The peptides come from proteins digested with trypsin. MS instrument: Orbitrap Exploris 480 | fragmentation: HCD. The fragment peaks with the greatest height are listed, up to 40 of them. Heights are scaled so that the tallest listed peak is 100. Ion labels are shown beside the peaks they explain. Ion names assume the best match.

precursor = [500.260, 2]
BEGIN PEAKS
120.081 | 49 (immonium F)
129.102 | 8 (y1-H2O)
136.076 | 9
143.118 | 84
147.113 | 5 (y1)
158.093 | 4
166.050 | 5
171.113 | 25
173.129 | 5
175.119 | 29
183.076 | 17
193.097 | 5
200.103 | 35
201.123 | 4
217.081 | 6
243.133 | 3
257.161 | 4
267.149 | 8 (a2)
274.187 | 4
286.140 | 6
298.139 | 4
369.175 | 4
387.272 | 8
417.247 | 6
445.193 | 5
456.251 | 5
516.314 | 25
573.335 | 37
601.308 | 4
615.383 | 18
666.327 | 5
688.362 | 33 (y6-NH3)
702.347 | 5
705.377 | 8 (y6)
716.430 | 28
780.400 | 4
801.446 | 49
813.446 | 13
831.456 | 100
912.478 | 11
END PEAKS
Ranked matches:
* FFTNTIEK - 90%
PTMs: none
Monoisotopic mass: 998.5073 Da
Share of listed intensity explained: 16%
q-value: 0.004
Probable second peptide in the scan: AQLDGVLER (2+, m/z 500.77): 175.119 [y1]; 200.103 [b2]; 417.247 [y3]; 516.314 [y4]; 573.335 [y5]; 801.446 [y7]